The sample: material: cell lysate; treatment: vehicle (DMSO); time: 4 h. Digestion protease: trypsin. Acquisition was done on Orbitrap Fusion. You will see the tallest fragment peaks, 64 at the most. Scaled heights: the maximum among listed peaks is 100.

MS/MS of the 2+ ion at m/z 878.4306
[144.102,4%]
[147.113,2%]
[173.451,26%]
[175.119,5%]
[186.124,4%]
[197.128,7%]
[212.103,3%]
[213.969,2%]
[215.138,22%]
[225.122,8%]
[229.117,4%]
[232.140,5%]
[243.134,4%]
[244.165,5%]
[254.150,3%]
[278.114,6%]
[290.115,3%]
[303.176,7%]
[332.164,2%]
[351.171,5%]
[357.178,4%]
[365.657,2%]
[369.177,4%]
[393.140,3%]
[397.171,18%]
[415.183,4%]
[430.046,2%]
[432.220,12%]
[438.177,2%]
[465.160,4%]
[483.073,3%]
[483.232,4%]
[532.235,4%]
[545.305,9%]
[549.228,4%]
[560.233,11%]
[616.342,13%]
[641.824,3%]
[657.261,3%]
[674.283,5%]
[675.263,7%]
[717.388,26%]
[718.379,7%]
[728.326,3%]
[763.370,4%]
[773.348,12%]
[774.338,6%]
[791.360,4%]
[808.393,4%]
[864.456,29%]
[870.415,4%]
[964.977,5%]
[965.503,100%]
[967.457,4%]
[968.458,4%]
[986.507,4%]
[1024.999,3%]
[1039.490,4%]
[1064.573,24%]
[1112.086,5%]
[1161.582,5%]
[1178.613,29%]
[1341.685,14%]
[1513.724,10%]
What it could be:
- EIGDYNVTFTALEAGR: 0.99
PTMs: none
Molecular formula: C77H118N20O27
Theoretical neutral mass: 1754.8475 Da
Explained intensity: 70%
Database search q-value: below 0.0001
Source protein: Lipoprotein (WMQ36_21035, A0ABV1DCH6)
Position in protein: 125-140
Observed mass: 1754.847 Da
Order taken from the database: E1-I2, G3-D4
Assignments:
[144.102,4%] (n/a)
[147.113,2%] (n/a)
[173.451,26%] (n/a)
[175.119,5%] (y1+)
[186.124,4%] (n/a)
[197.128,7%] (n/a)
[212.103,3%] (n/a)
[213.969,2%] (n/a)
[215.138,22%] (a2+)
[225.122,8%] (b2-H2O+)
[229.117,4%] (n/a)
[232.140,5%] (y2+)
[243.134,4%] (b2+)
[244.165,5%] (n/a)
[254.150,3%] (n/a)
[278.114,6%] (internal-YN)
[290.115,3%] (n/a)
[303.176,7%] (y3+)
[332.164,2%] (n/a)
[351.171,5%] (n/a)
[357.178,4%] (n/a)
[365.657,2%] (n/a)
[369.177,4%] (n/a)
[393.140,3%] (internal-DYN)
[397.171,18%] (b4-H2O+)
[415.183,4%] (b4+)
[430.046,2%] (n/a)
[432.220,12%] (y4+)
[438.177,2%] (n/a)
[465.160,4%] (n/a)
[483.073,3%] (n/a)
[483.232,4%] (n/a)
[532.235,4%] (n/a)
[545.305,9%] (y5+)
[549.228,4%] (n/a)
[560.233,11%] (b5-H2O+)
[616.342,13%] (y6+)
[641.824,3%] (n/a)
[657.261,3%] (n/a)
[674.283,5%] (b6-H2O+)
[675.263,7%] (b6-NH3+)
[717.388,26%] (y7+)
[718.379,7%] (n/a)
[728.326,3%] (n/a)
[763.370,4%] (n/a)
[773.348,12%] (b7-H2O+)
[774.338,6%] (n/a)
[791.360,4%] (b7+)
[808.393,4%] (n/a)
[864.456,29%] (y8+)
[870.415,4%] (n/a)
[964.977,5%] (n/a)
[965.503,100%] (y9+)
[967.457,4%] (n/a)
[968.458,4%] (n/a)
[986.507,4%] (n/a)
[1024.999,3%] (n/a)
[1039.490,4%] (n/a)
[1064.573,24%] (y10+)
[1112.086,5%] (n/a)
[1161.582,5%] (y11-NH3+)
[1178.613,29%] (y11+)
[1341.685,14%] (y12+)
[1513.724,10%] (y14+)